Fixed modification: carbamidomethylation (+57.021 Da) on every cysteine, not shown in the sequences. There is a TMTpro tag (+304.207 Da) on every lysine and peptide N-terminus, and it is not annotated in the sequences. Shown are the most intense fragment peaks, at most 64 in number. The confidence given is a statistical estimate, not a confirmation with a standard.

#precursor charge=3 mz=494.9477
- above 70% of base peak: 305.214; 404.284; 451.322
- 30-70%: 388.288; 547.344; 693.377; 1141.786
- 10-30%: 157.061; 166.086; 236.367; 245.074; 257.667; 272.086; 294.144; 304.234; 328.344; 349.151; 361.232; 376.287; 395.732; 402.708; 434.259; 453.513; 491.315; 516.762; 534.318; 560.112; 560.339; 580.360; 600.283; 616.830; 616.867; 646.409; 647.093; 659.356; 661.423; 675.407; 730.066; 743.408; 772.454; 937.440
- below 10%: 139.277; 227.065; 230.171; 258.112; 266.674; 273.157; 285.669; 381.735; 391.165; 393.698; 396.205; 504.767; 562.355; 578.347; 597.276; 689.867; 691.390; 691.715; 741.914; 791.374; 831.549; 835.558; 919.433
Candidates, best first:
1. VSSDED[Dehydrated]LK | about even
2. VSSDE[Dehydrated]DLK | less likely
These differ only in where the modification sits.
Source protein: Sorting nexin-5 (SNX5, Q9Y5X3); Species: Homo sapiens; Measured neutral mass: 1481.821 Da
Ions assigned under the best match: {"404.284": "b1", "305.214": "whole tag", "451.322": "y1", "693.377": "b4", "491.315": "b2", "376.287": "a1", "560.339": "b3-H2O", "772.454": "y4-H2O", "395.732": "y4++", "661.423": "y3", "578.347": "b3", "919.433": "b6"}

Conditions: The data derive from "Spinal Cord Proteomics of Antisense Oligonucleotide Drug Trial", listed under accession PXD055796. The sample is from Homo sapiens. Recorded for this sample: run type: fraction series; material: spinal cord tissue; extract: high-pH reversed-phase peptide fraction; fraction: 54. Enzyme used for proteolysis: trypsin. Spectra were recorded on Orbitrap Astral using HCD fragmentation.